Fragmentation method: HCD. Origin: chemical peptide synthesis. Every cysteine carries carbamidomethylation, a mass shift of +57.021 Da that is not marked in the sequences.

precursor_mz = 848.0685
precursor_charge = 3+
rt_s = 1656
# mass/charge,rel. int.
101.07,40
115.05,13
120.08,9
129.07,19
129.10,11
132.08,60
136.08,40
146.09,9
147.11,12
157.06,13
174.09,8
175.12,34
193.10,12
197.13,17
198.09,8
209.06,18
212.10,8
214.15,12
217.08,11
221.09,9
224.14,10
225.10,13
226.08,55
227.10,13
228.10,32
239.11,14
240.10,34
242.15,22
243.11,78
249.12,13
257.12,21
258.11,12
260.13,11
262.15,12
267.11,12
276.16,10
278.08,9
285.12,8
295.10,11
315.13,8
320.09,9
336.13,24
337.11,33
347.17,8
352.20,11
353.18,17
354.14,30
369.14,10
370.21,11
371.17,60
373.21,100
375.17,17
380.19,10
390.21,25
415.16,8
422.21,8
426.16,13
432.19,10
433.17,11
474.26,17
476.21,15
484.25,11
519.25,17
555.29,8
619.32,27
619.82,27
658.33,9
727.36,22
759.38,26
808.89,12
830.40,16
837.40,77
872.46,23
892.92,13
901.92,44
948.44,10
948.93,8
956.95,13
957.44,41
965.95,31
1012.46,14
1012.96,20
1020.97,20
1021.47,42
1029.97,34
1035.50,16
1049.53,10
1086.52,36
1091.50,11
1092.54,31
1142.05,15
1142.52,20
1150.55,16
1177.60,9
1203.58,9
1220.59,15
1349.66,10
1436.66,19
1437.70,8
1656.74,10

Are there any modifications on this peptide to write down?
No reportable modification.

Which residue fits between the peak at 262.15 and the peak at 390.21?
The separation is 128.06, consistent with glutamine (Q) at residue mass 128.06.

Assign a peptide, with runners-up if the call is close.
NQQLQQEGYSEQGYLTREQSR
Est. probability: 0.99
Alternatives: none found

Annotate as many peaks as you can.
y1	175.12
y2	262.15
y3	390.21
y4	519.25
y9²⁺	555.29
y10²⁺	619.32
y12²⁺	727.36
y13²⁺	808.89
y14²⁺	837.40
y15²⁺	901.92
y16²⁺	965.95
y17²⁺	1029.97
y18²⁺	1086.52
y19²⁺	1150.55
b2	243.11
b3	371.17
b4	484.25
y5-NH3	658.33
y6-NH3	759.38
y6-NH3²⁺	380.19
y7-NH3	872.46
y9-NH3	1092.54
y10-NH3	1220.59
y12-NH3	1436.66
y14-NH3	1656.74
y15-H2O²⁺	892.92
y16-H2O²⁺	956.95
y16-NH3²⁺	957.44
y17-H2O²⁺	1020.97
y17-NH3²⁺	1021.47
y19-NH3²⁺	1142.05
b2-H2O	225.10
b2-NH3	226.08
b3-NH3	354.14
GY-CO internal	193.10
QL-CO internal	214.15
SE internal	217.08
GY internal	221.09
QE-H2O internal	240.10
QL internal	242.15
QQ internal	257.12
QE internal	258.11
QEG internal	315.13
QQL internal	370.21
imm(Q)	101.07
imm(Y)	136.08
y10²⁺ isotope	619.82